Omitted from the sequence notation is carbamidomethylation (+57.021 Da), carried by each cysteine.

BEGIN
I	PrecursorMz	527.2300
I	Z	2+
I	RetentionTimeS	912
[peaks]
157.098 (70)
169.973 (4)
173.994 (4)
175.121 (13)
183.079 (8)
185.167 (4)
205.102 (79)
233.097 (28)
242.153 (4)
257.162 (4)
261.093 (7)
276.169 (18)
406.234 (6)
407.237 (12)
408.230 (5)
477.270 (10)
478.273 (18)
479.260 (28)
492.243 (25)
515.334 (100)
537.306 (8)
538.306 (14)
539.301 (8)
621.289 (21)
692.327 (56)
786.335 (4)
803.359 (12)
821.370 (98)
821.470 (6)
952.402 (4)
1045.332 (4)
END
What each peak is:
ion	m/z
y1	175.121
y2	276.169
y4	492.243
y5	621.289
y6	692.327
y7	821.370
b2	233.097
y7-H2O	803.359
a2	205.102
int ME	261.093
Best candidate: TMEAESETR
How sure: 99%
PTMs: none; Formula: C40H68N12O19S; Precursor mass error: +1.0 ppm; Share of listed intensity explained: 52%; Bonds covered: 6 of 8; From protein: Protein purity of essence (LOC113494523, A0A7E5VK81); Position in protein: 2992-3000; Stretches of unproven order: T1-M2, S6-E7

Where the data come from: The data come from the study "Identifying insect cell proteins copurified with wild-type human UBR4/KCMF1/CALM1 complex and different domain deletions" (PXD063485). The sample was obtained from Trichoplusia ni. Digest: trypsin. The mass spectrometer used was Orbitrap Exploris 480, with HCD as the fragmentation method.